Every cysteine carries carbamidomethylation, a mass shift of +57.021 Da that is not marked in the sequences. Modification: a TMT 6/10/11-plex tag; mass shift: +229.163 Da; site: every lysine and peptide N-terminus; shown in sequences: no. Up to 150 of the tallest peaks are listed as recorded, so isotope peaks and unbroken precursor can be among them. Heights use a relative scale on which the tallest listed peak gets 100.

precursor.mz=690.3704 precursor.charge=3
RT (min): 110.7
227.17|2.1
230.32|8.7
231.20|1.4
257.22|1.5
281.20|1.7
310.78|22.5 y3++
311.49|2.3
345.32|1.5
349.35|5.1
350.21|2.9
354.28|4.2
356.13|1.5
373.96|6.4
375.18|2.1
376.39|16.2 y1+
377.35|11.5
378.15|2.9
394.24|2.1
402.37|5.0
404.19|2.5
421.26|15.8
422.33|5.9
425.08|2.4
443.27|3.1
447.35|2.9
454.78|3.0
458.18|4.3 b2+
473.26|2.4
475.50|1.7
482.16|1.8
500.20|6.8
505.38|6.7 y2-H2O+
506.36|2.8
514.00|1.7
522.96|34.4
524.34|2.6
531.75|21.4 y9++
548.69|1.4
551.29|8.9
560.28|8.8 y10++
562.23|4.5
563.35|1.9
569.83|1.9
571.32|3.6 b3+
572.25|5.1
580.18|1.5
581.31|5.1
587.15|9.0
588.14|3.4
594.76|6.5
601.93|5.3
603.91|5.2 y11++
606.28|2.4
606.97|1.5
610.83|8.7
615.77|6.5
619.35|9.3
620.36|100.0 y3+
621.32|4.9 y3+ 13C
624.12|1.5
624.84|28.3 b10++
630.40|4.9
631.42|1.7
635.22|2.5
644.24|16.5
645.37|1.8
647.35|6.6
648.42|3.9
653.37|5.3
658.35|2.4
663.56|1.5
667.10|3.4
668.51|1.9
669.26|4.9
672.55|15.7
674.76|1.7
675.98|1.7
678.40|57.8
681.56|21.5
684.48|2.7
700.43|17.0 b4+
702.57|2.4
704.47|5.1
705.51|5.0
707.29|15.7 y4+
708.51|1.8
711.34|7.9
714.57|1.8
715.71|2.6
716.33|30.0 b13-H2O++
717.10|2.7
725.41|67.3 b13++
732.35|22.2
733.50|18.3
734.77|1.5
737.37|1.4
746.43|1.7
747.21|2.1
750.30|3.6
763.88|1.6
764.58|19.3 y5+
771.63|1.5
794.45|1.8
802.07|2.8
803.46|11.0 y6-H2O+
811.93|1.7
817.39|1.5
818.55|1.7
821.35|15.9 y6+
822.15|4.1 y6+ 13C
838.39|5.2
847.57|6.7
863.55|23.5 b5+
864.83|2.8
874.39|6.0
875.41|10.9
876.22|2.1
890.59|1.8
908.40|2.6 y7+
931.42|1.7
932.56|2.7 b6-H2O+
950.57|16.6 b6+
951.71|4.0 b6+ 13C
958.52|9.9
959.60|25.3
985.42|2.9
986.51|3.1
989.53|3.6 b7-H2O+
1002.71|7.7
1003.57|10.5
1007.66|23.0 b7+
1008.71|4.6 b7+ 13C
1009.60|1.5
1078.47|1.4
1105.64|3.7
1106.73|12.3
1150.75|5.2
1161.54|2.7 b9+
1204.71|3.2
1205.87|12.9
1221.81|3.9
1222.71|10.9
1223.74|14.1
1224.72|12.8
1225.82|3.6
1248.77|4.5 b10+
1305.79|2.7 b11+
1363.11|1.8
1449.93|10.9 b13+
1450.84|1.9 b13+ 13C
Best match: VELEYSGPGSGGSPFK, very high
Modified residues: only the fixed ones
Formula: C88[13C]8H147N19[15N]2O29
Calculated mass: 2068.0883 Da
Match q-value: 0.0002

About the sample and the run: Species sampled: Paratrimastix pyriformis. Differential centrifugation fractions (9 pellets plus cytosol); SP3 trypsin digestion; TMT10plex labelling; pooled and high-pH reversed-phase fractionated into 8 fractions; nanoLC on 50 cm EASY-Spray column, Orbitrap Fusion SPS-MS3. Sample conditions: material: cells; tmt channels: differential centrifugation subcellular fractions (LOPIT). Digestion protease: trypsin. The fragmentation method was CID, and the measurements were made on Orbitrap Fusion. Fragment masses are of low resolution, good to about 0.5 m/z.